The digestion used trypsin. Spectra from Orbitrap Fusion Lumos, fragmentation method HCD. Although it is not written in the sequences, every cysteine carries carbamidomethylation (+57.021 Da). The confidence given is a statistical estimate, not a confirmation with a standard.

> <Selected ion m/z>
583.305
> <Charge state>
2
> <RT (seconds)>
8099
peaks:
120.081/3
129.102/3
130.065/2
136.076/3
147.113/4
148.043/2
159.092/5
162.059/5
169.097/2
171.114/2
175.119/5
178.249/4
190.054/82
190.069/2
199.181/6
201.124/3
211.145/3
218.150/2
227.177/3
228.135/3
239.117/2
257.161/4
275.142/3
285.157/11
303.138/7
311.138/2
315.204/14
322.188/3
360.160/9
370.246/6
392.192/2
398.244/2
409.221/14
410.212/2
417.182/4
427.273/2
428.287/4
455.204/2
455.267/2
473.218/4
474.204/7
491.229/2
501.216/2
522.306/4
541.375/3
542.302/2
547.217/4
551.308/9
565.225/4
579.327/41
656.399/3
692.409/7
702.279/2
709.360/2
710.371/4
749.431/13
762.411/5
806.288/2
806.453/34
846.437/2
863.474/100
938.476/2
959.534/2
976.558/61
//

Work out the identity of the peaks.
[(175.119, "y(1) +R"), (322.188, "y(2) +F"), (409.221, "y(3) +S"), (522.306, "y(4) +I"), (579.327, "y(5) +G"), (692.409, "y(6) +I"), (749.431, "y(7) +G"), (806.453, "y(8) +G"), (863.474, "y(9) +G"), (976.558, "y(10) +I"), (190.054, "b(1) +[Acetyl]-M[Oxidation]"), (303.138, "b(2) +I"), (360.160, "b(3) +G"), (417.182, "b(4) +G"), (474.204, "b(5) +G"), (392.192, "y(3)-NH3"), (959.534, "y(10)-NH3"), (162.059, "a(1)"), (275.142, "a(2)"), (551.308, "prec-CH4SO^2"), (171.114, "internal IG"), (201.124, "internal IS"), (228.135, "internal IGG"), (285.157, "internal IGGG"), (120.081, "imm(F)")]

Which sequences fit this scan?
#1 [Acetyl]-M[Oxidation]IGGGIGISFR, secure, 99%

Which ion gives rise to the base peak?
Ion: y(9). m/z: 863.474. Corresponds to the last 9 residues (GGGIGISFR), charge 1+.

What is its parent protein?
Galectin (lec-6, Q9N384), residues 1 to 11.

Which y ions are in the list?
y1, y2, y3, y4, y5, y6, y7, y8, y9 and y10.